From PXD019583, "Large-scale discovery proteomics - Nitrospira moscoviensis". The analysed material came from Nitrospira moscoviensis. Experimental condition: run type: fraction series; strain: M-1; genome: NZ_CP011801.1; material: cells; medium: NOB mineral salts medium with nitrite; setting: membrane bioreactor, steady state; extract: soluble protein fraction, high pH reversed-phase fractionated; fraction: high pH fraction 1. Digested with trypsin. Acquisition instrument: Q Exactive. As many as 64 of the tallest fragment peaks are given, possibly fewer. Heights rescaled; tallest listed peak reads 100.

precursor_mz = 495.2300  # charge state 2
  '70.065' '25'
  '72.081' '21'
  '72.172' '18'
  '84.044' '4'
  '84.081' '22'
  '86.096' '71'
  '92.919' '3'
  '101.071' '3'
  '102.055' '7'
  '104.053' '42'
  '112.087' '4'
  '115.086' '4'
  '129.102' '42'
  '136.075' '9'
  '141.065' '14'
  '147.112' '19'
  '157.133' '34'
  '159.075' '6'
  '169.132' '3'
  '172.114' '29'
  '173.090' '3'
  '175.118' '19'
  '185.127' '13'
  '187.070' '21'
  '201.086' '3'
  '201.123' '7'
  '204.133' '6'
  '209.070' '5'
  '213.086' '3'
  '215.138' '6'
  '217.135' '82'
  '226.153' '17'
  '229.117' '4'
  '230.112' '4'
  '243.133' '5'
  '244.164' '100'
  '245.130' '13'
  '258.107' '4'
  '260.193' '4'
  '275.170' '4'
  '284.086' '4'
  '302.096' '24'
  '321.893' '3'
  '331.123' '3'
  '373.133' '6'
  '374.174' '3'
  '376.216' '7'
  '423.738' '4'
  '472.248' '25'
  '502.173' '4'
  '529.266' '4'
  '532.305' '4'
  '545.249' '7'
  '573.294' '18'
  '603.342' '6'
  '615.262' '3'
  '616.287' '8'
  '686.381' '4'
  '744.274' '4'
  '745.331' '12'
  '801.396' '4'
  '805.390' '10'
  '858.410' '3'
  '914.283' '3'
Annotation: {"immonium P": 70.065, "immonium E-H2O": 84.044, "immonium K-NH3": 84.081, "immonium L/I": 86.096, "immonium E": 102.055, "immonium M": 104.053, "y1-H2O": 129.102, "y1": 147.112, "int. EA-CO": 173.090, "int. EA": 201.086, "int. DP": 213.086, "int. LE-CO": 215.138, "a2": 217.135, "y2-H2O": 226.153, "int. LE": 243.133, "y2": 244.164, "b2": 245.130, "int. EAG": 258.107, "int. AGED": 373.133, "b3": 374.174, "y5": 545.249, "y6": 616.287, "y7": 745.331, "y8": 858.410}
Candidate peptides:
  MLEAGEDPK (prob. 99%)
Chemical formula: C41H68N10O16S | Calculated mass: 988.4535 Da | Cleavages seen: 6 of 8 | From protein: Replication-associated recombination protein A (NITMOv2_4058, A0A0K2GIL3) | Position in protein: 291-299 | Protein's organism: Nitrospira moscoviensis | Measured neutral mass: 988.445 Da | Order not shown by the fragments: G5-D7
Another precursor seems to contribute: ADDLTPAER, charge 2, m/z 494.24; its peaks: y1 175.118, b2 187.070, b3 302.096, y4 472.248, y5 573.294, y6 686.381